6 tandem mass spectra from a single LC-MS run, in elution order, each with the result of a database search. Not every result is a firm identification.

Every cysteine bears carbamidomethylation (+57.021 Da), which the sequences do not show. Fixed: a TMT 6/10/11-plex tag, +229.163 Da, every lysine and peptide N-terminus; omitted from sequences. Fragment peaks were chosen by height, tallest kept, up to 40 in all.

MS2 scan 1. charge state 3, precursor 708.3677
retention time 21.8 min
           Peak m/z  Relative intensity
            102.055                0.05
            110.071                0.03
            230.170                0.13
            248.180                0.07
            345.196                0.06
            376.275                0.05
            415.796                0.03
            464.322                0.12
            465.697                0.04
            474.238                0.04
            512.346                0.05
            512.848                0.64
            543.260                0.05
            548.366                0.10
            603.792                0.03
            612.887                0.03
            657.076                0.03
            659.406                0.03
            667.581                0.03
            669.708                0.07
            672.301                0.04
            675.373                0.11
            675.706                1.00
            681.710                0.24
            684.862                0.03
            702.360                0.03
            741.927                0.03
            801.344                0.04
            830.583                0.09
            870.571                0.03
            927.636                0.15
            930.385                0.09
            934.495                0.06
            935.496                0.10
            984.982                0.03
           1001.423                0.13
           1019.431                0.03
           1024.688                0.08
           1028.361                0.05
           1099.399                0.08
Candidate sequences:
1. DES(+79.97)EEEAPPPKK [99%]
Assigned peaks: 102.055 [imm. E], 230.170 [whole tag], 345.196 [b1], 376.275 [y1], 415.796 [y3 2+], 464.322 [y4 2+], 474.238 [b2], 512.848 [y5 2+], 543.260 [b3-H3PO4], 548.366 [y6 2+], 612.887 [y7 2+], 672.301 [b4-H3PO4], 675.706 [parent-H3PO4 3+], 702.360 [parent-H2O 3+], 741.927 [y9 2+], 801.344 [b5-H3PO4], 830.583 [y3], 927.636 [y4], 930.385 [b6-H3PO4], 1001.423 [b7-H3PO4], 1024.688 [y5], 1028.361 [b6], 1099.399 [b7]

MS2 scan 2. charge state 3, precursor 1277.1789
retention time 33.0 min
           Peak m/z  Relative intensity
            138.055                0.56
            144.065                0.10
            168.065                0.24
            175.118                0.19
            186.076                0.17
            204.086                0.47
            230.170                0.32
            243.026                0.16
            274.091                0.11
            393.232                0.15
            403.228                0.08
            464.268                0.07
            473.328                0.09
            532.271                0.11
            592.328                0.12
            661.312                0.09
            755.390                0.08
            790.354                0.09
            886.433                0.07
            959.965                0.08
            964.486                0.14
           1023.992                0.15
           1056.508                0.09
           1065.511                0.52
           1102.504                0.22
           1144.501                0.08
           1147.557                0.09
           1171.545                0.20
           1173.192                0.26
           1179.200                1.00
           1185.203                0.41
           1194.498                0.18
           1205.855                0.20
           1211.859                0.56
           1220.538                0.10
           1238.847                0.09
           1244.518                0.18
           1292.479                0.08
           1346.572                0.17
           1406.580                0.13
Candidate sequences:
1. YAQYMTDEDKSQQT(+79.97)PDHS(+79.97)S(+79.97)EEEEVER [95%]
Assigned peaks: 175.118 [y1], 230.170 [whole tag], 393.232 [b1], 403.228 [y3], 464.268 [b2], 532.271 [y4], 592.328 [b3], 661.312 [y5], 755.390 [b4], 790.354 [y6], 886.433 [b5], 959.965 [b12 2+], 1023.992 [b13 2+], 1065.511 [b14-H3PO4 2+], 1102.504 [b7], 1171.545 [b16-H3PO4 2+], 1220.538 [b16 2+], 1244.518 [parent-H3PO4 3+], 1292.479 [y10-H3PO4], 1346.572 [b9]

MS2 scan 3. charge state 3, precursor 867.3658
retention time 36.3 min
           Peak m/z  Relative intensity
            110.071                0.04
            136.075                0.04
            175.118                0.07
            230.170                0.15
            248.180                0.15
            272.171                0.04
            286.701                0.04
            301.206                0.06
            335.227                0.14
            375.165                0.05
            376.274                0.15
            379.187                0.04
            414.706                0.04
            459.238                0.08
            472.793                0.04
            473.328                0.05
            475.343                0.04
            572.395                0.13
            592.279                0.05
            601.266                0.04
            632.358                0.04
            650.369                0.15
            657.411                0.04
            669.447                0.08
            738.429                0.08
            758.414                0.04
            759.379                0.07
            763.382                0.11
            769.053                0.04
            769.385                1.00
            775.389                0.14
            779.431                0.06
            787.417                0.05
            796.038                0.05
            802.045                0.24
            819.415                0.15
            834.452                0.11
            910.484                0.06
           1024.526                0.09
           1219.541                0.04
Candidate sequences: unassigned

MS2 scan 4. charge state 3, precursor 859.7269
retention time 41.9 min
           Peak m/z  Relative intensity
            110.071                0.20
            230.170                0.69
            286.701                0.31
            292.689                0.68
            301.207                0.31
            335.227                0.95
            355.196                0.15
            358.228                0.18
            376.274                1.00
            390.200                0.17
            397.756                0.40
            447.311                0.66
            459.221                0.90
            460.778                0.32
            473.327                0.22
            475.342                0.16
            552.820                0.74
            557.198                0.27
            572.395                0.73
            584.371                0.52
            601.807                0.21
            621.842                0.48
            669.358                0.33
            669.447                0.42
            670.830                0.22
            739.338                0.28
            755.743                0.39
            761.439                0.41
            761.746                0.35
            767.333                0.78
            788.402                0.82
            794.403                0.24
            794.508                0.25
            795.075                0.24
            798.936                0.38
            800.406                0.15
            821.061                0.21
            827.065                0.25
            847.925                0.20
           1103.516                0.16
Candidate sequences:
1. CS(+79.97)PIPGLSSS(+79.97)PSGS(+79.97)PLHAK [40%]
2. CS(+79.97)PIPGLS(+79.97)SSPSGS(+79.97)PLHAK [40%]
3. CS(+79.97)PIPGLSS(+79.97)SPSGS(+79.97)PLHAK [10%]
Assigned peaks (first sequence): 110.071 [imm. H], 230.170 [whole tag], 292.689 [y3 2+], 355.196 [int PGLS], 376.274 [y1], 390.200 [b1], 397.756 [y5 2+], 447.311 [y2], 459.221 [b2-H3PO4], 460.778 [y7-H3PO4 2+], 552.820 [y9-H3PO4 2+], 557.198 [b2], 584.371 [y3], 601.807 [y9 2+], 669.358 [b4-H3PO4], 739.338 [a4], 767.333 [b4], 794.508 [y5], 827.065 [parent-H3PO4 3+], 1103.516 [b8-H2O]

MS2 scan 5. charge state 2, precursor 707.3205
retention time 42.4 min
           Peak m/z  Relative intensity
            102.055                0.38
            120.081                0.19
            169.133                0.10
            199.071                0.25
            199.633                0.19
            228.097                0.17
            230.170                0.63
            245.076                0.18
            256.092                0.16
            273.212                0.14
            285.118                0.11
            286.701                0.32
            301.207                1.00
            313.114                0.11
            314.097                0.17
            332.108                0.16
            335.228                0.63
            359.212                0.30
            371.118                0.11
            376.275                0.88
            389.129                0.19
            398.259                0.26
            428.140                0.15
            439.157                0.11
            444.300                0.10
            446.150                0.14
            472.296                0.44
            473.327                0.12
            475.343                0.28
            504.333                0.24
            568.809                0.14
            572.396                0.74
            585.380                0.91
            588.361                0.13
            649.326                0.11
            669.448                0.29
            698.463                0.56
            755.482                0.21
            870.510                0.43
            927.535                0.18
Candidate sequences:
1. EILLGDGGS(+79.97)ED [99%]
Assigned peaks: 102.055 [imm. E], 230.170 [whole tag], 245.076 [y2-H2O], 332.108 [y3-H3PO4], 359.212 [b1], 389.129 [y4-H3PO4], 444.300 [a2], 446.150 [y5-H3PO4], 472.296 [b2], 585.380 [b3], 698.463 [b4], 755.482 [b5], 870.510 [b6], 927.535 [b7]

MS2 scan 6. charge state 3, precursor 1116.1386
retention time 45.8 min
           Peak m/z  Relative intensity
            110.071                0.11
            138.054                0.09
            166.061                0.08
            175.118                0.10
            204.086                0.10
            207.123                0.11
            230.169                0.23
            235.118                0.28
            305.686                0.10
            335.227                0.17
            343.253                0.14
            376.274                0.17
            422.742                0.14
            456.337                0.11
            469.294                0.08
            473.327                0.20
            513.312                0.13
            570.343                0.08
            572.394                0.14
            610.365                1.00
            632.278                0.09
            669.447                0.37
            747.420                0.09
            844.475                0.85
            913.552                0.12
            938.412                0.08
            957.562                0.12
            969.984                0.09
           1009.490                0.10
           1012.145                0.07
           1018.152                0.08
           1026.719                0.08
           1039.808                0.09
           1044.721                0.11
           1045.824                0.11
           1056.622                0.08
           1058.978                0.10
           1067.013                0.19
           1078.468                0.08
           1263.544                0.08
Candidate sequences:
1. IGS(+79.97)TS(+79.97)SNSSCSSS(+79.97)EYTGEVIPHPPGLAR [15%]
2. IGS(+79.97)TS(+79.97)SNSS(+79.97)CSSSEYTGEVIPHPPGLAR [15%]
3. IGS(+79.97)TS(+79.97)SNSSCSS(+79.97)SEYTGEVIPHPPGLAR [10%]
4. IGS(+79.97)TS(+79.97)SNSSCS(+79.97)SSEYTGEVIPHPPGLAR [10%]
Assigned peaks (first sequence): 110.071 [imm. H], 175.118 [y1], 207.123 [int PH-CO], 230.169 [whole tag], 235.118 [int PH], 305.686 [y6 2+], 343.253 [b1], 422.742 [y8 2+], 469.294 [b3-H3PO4], 513.312 [y5], 570.343 [b4-H3PO4], 610.365 [y6], 747.420 [y7], 844.475 [y8], 938.412 [b7-H3PO4], 957.562 [y9], 1056.622 [y10]

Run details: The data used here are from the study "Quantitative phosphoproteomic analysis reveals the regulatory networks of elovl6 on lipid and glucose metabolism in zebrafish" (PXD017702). Species: Danio rerio. Experimental condition: material: liver; extract: IMAC phosphopeptide enrichment; tmt mix: wild type and elovl6 knockout livers. Digest: trypsin. Recorded with HCD fragmentation (instrument: Q Exactive Plus).